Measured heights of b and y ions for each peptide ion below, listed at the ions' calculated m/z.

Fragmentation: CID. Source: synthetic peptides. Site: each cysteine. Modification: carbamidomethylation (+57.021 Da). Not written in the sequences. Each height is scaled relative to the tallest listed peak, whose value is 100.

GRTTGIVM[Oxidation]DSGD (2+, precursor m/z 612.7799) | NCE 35
191.0663(4) y2
214.1299(2) b2
278.0983(6) y3
315.1775(3) b3
393.1252(16) y4
416.2252(13) b4
473.2467(7) b5
474.2344(5) b9^2
517.7504(63) b10^2
540.1606(64) y5
546.2611(52) b11^2
584.2692(2) y11^2
586.3307(91) b6
639.2290(72) y6
685.3992(100) b7
752.3131(4) y7
809.3345(10) y8
832.4346(59) b8
910.3823(5) y9
947.4615(25) b9
1011.4299(5) y10
1034.4935(15) b10
1091.5150(2) b11

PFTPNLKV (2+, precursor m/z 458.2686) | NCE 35
245.1284(41) b2
246.1812(12) y2
285.6841(1) y5^2
336.2080(2) y6^2
346.1761(31) b3
359.2653(7) y3
399.7291(22) b7^2
409.7422(8) y7^2
443.2289(7) b4
473.3082(3) y4
557.2719(4) b5
570.3610(47) y5
670.3559(37) b6
671.4086(100) y6
798.4509(11) b7
818.4771(13) y7

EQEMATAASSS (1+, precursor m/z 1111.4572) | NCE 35
422.1881(1) y5
523.2358(8) y6
589.2286(7) b5
594.2729(3) y7
690.2763(8) b6
725.3134(28) y8
761.3134(23) b7
832.3505(39) b8
854.3560(5) y9
919.3826(30) b9
1006.4146(100) b10

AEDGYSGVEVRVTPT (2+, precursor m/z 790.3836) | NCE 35
316.1139(4) b3
373.1354(66) b4
536.1987(15) b5
573.3355(66) y5
623.2308(13) b6
632.8303(4) y12^2
672.4039(47) y6
680.2522(6) b7
682.3281(2) b13^2
690.3437(15) y13^2
754.8650(2) y14^2
779.3206(17) b8
801.4465(87) y7
900.5149(15) y8
908.3632(19) b9
957.5364(60) y9
1007.4316(43) b10
1044.5684(100) y10
1207.6317(58) y11
1264.6532(9) y12
1379.6802(8) y13

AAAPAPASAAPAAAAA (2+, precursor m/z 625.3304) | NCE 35
214.1186(5) b3
232.1292(2) y3
311.1714(7) b4
382.2085(52) b5
471.2562(60) y6
542.2933(33) y7
550.2984(19) b7
613.3304(5) y8
637.3304(5) b8
700.3624(17) y9
708.3675(36) b9
779.4046(74) b10
868.4523(100) y11
876.4574(2) b11
947.4945(7) b12
1018.5316(17) b13
1036.5422(17) y13
1089.5687(21) b14

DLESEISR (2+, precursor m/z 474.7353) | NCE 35
175.1190(2) y1
229.1183(25) b2
262.1510(11) y2
358.1609(14) b3
360.6798(6) y6^2
375.2350(16) y3
417.2218(1) y7^2
445.1929(4) b4
504.2776(8) y4
574.2355(29) b5
591.3097(45) y5
687.3196(100) b6
720.3522(59) y6
774.3516(2) b7

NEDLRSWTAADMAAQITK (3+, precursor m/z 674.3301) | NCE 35
244.0928(5) b2
245.1552(2) y4^2
248.1605(9) y2
314.6561(1) b5^2
358.1721(2) b6^2
359.1198(3) b3
361.2445(11) y3
381.7126(3) y7^2
439.2260(4) y8^2
451.2118(5) b7^2
472.2038(9) b4
474.7446(5) y9^2
489.3031(25) y4
501.7356(11) b8^2
510.2632(7) y10^2
537.2542(26) b9^2
560.3402(55) y5
572.7727(67) b10^2
628.3049(8) b5
630.2862(61) b11^2
631.3774(56) y6
653.8267(9) y12^2
695.8065(37) b12^2
697.3427(6) y13^2
715.3369(17) b6
731.3250(56) b13^2
762.4178(28) y7
766.8436(43) b14^2
775.3932(9) y14^2
830.8729(43) b15^2
831.9352(16) y15^2
877.4448(51) y8
887.4149(57) b16^2
889.4487(40) y16^2
901.4163(10) b7
937.9387(100) b17^2
948.4819(28) y9
953.9700(2) y17^2
1002.4639(8) b8
1019.5190(11) y10
1073.5011(4) b9
1120.5667(5) y11
1144.5382(8) b10
1259.5651(3) b11

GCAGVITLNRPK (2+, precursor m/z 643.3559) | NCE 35
218.0594(2) b2
244.1656(6) y2
289.0965(3) b3
346.1180(5) b4
364.7243(2) y6^2
400.2667(10) y3
421.2664(4) y7^2
445.1864(19) b5
470.8005(3) y8^2
499.3113(18) y9^2
514.3096(24) y4
534.8298(28) y10^2
558.2704(11) b6
570.3032(1) b11^2
614.8452(3) y11^2
627.3937(25) y5
659.3181(3) b7
728.4413(82) y6
772.4022(3) b8
841.5254(100) y7
940.5938(10) y8
997.6153(18) y9
1042.5463(19) b10
1068.6523(12) y10

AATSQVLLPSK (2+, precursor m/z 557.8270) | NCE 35
234.1448(3) y2
244.1292(3) b3
331.1976(100) y3
436.2660(1) y8^2
444.2816(75) y4
459.2198(9) b5
486.7899(17) y9^2
522.3084(7) y10^2
656.4341(15) y6
671.3723(60) b7
784.4564(90) b8
871.5247(8) y8
881.5091(2) b9
968.5411(6) b10
972.5724(5) y9

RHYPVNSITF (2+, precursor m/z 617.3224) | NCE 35
267.1339(23) y2
294.1673(10) b2
380.2180(2) y3
384.2010(4) b6^2
427.7170(19) b7^2
457.2306(26) b3
467.2500(2) y4
484.2591(17) b8^2
534.7829(100) b9^2
539.2719(2) y9^2
554.2834(2) b4
581.2930(4) y5
653.3518(8) b5
767.3947(8) b6
777.4141(17) y7
854.4268(6) b7
940.4775(10) y8
967.5108(53) b8
1068.5585(3) b9

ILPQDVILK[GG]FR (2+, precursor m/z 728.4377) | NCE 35
322.1874(2) y2
564.3253(4) y3
615.3537(100) y9^2
666.3821(2) b6
671.8957(3) y10^2
677.4093(3) y4
779.4662(2) b7
790.4934(3) y5
889.5618(2) y6
892.5502(2) b8
1004.5887(2) y7
1134.6881(2) b9
1229.7001(3) y9